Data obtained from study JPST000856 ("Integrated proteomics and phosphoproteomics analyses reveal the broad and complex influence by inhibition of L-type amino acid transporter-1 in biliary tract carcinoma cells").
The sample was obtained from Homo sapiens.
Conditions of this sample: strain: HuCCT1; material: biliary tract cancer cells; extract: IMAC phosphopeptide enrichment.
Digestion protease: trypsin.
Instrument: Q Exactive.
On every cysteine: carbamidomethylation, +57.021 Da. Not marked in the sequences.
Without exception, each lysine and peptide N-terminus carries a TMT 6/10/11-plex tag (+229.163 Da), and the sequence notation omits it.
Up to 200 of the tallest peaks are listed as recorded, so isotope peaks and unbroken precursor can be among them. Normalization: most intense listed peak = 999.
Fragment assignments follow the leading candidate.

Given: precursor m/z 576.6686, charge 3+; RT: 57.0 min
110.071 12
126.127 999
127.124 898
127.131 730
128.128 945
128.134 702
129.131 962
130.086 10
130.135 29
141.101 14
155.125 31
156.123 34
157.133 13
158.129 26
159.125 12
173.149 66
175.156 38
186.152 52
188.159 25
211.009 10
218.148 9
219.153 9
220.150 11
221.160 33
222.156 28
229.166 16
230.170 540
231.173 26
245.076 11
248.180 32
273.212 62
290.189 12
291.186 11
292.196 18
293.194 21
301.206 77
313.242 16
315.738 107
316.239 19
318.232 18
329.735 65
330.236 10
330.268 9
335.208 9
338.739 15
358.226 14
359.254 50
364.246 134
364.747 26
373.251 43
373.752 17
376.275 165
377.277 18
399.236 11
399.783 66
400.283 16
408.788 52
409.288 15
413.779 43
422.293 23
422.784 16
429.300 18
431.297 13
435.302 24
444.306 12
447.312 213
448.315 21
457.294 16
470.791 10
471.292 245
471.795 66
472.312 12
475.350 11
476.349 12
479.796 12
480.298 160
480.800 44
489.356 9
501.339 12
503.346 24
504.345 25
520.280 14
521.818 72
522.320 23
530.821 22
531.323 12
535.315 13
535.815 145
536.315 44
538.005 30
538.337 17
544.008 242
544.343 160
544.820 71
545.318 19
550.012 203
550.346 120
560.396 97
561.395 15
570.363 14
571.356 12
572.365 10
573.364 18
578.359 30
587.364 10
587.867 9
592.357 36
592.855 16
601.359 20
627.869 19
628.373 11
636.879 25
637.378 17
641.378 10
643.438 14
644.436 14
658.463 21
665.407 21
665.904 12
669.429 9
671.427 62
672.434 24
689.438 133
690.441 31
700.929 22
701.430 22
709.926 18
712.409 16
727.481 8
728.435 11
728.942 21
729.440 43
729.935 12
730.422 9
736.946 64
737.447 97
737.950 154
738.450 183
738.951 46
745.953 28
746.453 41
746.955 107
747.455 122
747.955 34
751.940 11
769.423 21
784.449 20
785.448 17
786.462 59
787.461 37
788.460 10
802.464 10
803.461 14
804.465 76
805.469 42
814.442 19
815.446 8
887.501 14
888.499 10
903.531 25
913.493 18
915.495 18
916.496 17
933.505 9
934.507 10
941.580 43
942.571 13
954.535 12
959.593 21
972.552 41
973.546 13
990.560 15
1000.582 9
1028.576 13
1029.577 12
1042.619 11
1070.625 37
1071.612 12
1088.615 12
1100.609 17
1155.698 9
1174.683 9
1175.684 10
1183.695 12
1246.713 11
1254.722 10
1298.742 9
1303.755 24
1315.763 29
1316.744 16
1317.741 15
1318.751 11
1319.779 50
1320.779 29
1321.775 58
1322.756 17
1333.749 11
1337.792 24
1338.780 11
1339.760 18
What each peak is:
y1 376.28
y2 447.31
y3 560.40
y4 689.44
y5 804.47
y6 903.53
b1 301.21
b2 658.46
b2++ 329.74
b5++ 520.28
y2-H2O 429.30
y4-H2O 671.43
y7-H3PO4 972.55
y8-H3PO4++ 665.41
b3-H3PO4 727.48
b3-H3PO4++ 364.25
b4-H3PO4++ 413.78
b5-H3PO4 941.58
b5-H3PO4++ 471.29
b6-H3PO4 1070.63
b6-H3PO4++ 535.82
b7-H3PO4 1183.70
b7-H3PO4++ 592.36
b8-H3PO4++ 627.87
a1 273.21
p-H3PO4+++ 544.01
whole tag 230.17
reporter 126.13
reporter 127.12
reporter 127.13
reporter 128.13
reporter 128.13
reporter 129.13
reporter 130.14
whole tag isotope 231.17
b2++ isotope 330.24
b3-H3PO4++ isotope 364.75
y1 isotope 377.28
y2 isotope 448.32
b5-H3PO4++ isotope 471.80
b6-H3PO4++ isotope 536.32
p-H3PO4+++ isotope 544.34
y3 isotope 561.40
b7-H3PO4++ isotope 592.86
b8-H3PO4++ isotope 628.37
y8-H3PO4++ isotope 665.90
y4-H2O isotope 672.43
y4 isotope 690.44
y5 isotope 805.47
Potential peptides: {"AKS(+79.97)VDEIAK": 0.99}
Calculated mass: 1726.9839 Da
Precursor error: +0.0 ppm
Taxon: Homo sapiens